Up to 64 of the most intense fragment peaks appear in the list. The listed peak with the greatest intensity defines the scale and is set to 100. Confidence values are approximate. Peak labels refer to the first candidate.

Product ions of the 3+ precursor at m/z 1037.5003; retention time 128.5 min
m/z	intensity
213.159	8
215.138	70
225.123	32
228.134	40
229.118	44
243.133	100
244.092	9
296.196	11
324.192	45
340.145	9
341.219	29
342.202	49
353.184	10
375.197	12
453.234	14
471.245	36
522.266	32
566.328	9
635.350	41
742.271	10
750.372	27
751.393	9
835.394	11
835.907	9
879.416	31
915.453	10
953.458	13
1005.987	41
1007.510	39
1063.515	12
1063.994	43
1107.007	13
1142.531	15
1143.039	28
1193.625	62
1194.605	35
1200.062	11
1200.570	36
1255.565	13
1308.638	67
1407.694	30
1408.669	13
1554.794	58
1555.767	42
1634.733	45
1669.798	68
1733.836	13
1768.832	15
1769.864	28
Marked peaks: y_3 +AER = 375.197; y_4 +F = 522.266; y_5 +I = 635.350; y_6 +D = 750.372; y_7 +E = 879.416; y_8 +K = 1007.510; y_10 +SV = 1193.625; y_11 +D = 1308.638; y_12 +V = 1407.694; y_13 +F = 1554.794; y_14 +D = 1669.798; y_14++ = 835.394; y_18++ = 1005.987; y_19++ +N(+0.98) = 1063.515; y_20++ +S = 1107.007; y_21++ +A = 1142.531; y_22++ +D = 1200.062; b_2 +EL = 243.133; b_3 +V = 342.202; b_4 +E = 471.245; y_23-NH3++ = 1255.565; b_2-H2O = 225.123; b_3-H2O = 324.192; b_4-H2O = 453.234; a_2 = 215.138; internal LV = 213.159; internal VE = 229.118; internal QD = 244.092; y_21++ 13C = 1143.039
Interpretation: ELVELQDASN(+0.98)GNAVDFVDSVKEDIFAER, 0.98
PTMs: deamidation on N10
Chemical formula: C134H208N34O51
Precursor mass error: +2.0 ppm
Bonds covered: 19 of 27
Precursor neutral mass: 3109.479 Da
Order not fixed by the main ion series: E1-L2, L5-Q6, G11-V14, S19-V20, A26-R28

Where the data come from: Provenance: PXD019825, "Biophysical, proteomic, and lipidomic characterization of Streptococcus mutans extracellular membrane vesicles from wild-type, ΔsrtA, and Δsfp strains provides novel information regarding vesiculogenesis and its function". organism=Streptococcus mutans serotype C. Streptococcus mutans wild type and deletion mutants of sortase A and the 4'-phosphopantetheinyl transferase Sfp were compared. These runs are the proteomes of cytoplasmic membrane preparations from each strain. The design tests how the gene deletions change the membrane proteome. Sample conditions: material: cytoplasmic membrane; medium: Terleckyj defined medium; genotype: srtA deletion. Proteolytic enzyme: trypsin. Spectrometer: Q Exactive HF.